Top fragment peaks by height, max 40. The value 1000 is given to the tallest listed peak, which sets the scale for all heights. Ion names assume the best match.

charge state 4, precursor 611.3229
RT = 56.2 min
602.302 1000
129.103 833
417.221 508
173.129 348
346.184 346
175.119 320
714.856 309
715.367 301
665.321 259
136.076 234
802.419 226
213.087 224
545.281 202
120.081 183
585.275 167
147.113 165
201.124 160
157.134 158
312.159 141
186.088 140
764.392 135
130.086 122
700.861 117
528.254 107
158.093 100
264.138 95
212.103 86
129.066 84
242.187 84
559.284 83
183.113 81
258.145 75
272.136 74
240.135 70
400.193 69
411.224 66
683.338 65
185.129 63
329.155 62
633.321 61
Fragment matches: 602.30 [y6], 417.22 [y4], 173.13 [LS-CO internal], 346.18 [y3], 175.12 [y1], 714.86 [b12²⁺], 665.32 [b11²⁺], 802.42 [y8], 213.09 [PD internal], 545.28 [y5], 585.28 [y6-NH3], 201.12 [LS internal], 186.09 [GQ internal], 764.39 [b13²⁺], 528.25 [y5-NH3], 158.09 [y1-NH3], 212.10 [NP internal], 129.07 [AG internal], 242.19 [b2], 559.28 [b9²⁺], 183.11 [LS-H2O internal], 258.15 [EK internal], 272.14 [y2-NH3], 240.14 [EK-H2O internal], 400.19 [y4-NH3], 411.22 [PDVV internal], 329.16 [y3-NH3]
Peptide matches:
1. IKDM(ox)IEKENPDVVLSIGQAGNR 0.98
Modifications: oxidation on M4
Monoisotopic mass: 2441.2584 Da
Explained intensity: 68%
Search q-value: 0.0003
Neutral mass: 2441.262 Da

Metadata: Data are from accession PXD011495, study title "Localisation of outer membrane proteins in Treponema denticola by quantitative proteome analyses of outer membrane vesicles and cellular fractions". Species: Treponema denticola ATCC 35405. Label-free proteomics of Treponema denticola outer membrane vesicles and cellular fractions to localise outer membrane proteins and lipoproteins. Whole cell samples are compared with other fractions across replicates. Sample details: strain: ATCC 35405. The proteins had been digested by trypsin. Note that the data were acquired on Q Exactive with HCD fragmentation.